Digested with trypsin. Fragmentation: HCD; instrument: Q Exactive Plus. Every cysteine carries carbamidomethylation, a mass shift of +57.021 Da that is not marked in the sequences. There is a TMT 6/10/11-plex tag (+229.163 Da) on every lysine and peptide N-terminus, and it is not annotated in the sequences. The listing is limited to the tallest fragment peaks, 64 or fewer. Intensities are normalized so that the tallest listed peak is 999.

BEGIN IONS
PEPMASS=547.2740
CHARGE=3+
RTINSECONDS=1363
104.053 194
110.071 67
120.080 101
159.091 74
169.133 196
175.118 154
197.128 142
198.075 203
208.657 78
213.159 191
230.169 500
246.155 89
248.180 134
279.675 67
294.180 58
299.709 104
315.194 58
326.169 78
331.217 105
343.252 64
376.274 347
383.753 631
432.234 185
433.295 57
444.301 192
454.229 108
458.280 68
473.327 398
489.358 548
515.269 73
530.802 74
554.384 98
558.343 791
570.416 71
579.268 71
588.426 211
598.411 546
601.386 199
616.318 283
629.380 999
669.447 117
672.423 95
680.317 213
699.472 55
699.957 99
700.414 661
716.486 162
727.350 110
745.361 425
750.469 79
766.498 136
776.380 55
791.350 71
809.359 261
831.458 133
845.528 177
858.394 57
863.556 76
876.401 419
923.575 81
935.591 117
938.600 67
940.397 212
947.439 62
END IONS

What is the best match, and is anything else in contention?
TINAAMETM[+15.9949]WAR
Confidence: firm, 99%

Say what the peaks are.
imm M 104.053 | imm W 159.091 | y1+ 175.118 | cleaved tag 230.169 | y2+ 246.155 | b1+ 331.217 | y3+ 432.234 | b2+ 444.301 | y4-CH4SO+ 515.269 | b3+ 558.343 | y4+ 579.268 | a4+ 601.386 | y5-CH4SO+ 616.318 | b4+ 629.380 | a5+ 672.423 | y5+ 680.317 | b5+ 700.414 | y6-CH4SO+ 745.361 | y6-H2O+ 791.350 | y6+ 809.359 | b6+ 831.458 | y7-CH4SO+ 876.401 | y7+ 940.397 | y8-CH4SO+ 947.439

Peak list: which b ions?
b1, b2, b3, b4, b5 and b6.

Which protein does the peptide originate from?
Indoleamine 2,3-dioxygenase-like protein (CTHT_0051700, G0SDG5, Chaetomium thermophilum), residues 248 to 259.

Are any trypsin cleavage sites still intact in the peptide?
No missed sites.